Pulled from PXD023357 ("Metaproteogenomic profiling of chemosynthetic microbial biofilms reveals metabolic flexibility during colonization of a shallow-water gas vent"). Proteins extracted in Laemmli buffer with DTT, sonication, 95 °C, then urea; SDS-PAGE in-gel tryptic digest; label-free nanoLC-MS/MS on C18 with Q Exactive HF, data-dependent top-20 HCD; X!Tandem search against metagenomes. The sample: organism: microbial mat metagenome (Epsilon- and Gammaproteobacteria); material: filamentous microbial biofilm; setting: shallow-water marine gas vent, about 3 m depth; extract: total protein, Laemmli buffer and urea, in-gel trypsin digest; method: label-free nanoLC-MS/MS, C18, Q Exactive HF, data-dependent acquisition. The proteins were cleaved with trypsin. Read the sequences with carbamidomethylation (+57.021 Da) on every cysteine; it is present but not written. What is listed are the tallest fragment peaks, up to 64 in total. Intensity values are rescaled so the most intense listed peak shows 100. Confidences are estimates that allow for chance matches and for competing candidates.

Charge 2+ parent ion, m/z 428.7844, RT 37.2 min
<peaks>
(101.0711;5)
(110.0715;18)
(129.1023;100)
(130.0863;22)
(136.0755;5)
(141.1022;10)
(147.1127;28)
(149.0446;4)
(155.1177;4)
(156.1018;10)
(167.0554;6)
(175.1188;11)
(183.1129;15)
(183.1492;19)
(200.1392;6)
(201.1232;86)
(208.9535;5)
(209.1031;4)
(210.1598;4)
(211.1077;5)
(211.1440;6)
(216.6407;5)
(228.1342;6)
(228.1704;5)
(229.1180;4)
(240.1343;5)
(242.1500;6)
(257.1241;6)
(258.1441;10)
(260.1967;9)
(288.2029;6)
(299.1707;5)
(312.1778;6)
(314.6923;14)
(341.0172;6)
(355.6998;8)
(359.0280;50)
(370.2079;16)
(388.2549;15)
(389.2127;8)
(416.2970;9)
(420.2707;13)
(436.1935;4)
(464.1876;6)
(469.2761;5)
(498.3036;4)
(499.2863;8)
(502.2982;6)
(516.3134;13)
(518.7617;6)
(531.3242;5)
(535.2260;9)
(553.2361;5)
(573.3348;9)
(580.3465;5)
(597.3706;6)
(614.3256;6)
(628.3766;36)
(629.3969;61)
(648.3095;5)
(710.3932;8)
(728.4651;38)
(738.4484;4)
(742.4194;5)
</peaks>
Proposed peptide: KVIQGALK
ID confidence: 0.99
Elemental formula: C39H73N11O10
Monoisotopic mass: 855.5542 Da
Intensity explained: 45%
Measured neutral mass: 855.554 Da
Peaks accounted for: 147.1127 is y1, 260.1967 is y2, 388.2549 is y4, 516.3134 is y5, 629.3969 is y6, 728.4651 is y7, 228.1704 is b2, 597.3706 is b6, 129.1023 is y1-H2O, 130.0863 is y1-NH3, 499.2863 is y5-NH3, 210.1598 is b2-H2O, 211.1440 is b2-NH3, 580.3465 is b6-NH3, 420.2707 is prec-NH3^2, 242.1500 is internal-GAL, 257.1241 is internal-QGA, 299.1707 is internal-IQG, 370.2079 is internal-IQGA, 101.0711 is Q immonium